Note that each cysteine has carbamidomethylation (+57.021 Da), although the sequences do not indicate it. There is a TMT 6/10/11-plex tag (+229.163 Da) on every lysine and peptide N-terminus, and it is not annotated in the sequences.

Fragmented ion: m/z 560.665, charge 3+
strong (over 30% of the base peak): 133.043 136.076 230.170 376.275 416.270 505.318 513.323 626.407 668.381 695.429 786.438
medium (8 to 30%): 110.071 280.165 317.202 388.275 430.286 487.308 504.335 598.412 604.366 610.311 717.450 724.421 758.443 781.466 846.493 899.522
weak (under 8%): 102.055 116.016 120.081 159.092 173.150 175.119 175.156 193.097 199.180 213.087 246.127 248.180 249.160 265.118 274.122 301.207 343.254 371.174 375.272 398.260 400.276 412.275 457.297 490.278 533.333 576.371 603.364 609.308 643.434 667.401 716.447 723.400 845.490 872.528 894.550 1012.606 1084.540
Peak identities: 376.275 = y1 +K, 505.318 = y2 +E, 668.381 = y3 +Y, 781.466 = y4 +L, 894.550 = y5 +I, 317.202 = b1 +S, 416.270 = b2 +V, 513.323 = b3 +P, 626.407 = b4 +L, 786.438 = b5 +C, 899.522 = b6 +I, 1012.606 = b7 +L, 487.308 = y2-18, 398.260 = b2-18, 388.275 = a2, 598.412 = a4, 758.443 = a5, 246.127 = int. LC-28, 274.122 = int. LC, 371.174 = int. PLC, 102.055 = immonium E, 133.043 = immonium C(cam), 136.076 = immonium Y, 230.170 = cleaved tag
Matches:
1. SVPLCILYEK: 99%
Elemental formula: C72[13C]8H132N14[15N]2O20S
Theoretical neutral mass: 1678.9734 Da
Matched intensity: 72%
Bonds covered: 9 of 9
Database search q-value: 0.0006
Species: Homo sapiens
Residues whose order the peaks leave open: none

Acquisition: The specimen is from Homo sapiens. Sample details: material: esophageal biopsy; multiplexed: Barrett's esophagus, paired adjacent normal and non-Barrett's control biopsies. The proteins were cleaved with trypsin. The peptides were measured on Q Exactive HF-X. Processing: isotope clusters collapsed and converted to charge 1; other peaks left as measured.